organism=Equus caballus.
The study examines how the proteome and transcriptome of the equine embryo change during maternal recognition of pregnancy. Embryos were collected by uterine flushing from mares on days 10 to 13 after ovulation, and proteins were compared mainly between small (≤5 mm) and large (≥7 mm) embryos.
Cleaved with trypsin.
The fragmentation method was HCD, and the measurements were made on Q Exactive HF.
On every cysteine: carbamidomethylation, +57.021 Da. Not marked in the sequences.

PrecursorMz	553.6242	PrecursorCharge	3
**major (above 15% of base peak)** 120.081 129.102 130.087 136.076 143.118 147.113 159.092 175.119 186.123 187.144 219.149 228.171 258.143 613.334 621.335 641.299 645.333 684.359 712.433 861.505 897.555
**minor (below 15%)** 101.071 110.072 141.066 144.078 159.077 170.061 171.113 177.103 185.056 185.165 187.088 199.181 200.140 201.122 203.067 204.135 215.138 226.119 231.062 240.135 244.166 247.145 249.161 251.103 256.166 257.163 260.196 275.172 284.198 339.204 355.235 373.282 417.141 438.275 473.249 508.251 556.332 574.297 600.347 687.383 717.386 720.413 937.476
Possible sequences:
* DDWMTLGKPQIVQK [99%]
Elemental formula: C74H119N19O22S
Precursor error: +0.6 ppm
Backbone bonds with an ion: 7 of 13
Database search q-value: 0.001
Protein: Uncharacterized protein (LOC102148236, A0A9L0RG39)
Explained peaks:
imm(Q): 101.071
y1-H2O+: 129.102
y1-NH3+: 130.087
y1+: 147.113
imm(W): 159.092
a2+: 203.067
b2+: 231.062
y4++: 244.166
y2-H2O+: 257.163
y2-NH3+: 258.143
y2+: 275.172
int(PQI): 339.204
b3+: 417.141
int(PQIV): 438.275
y6+: 712.433
y8+: 897.555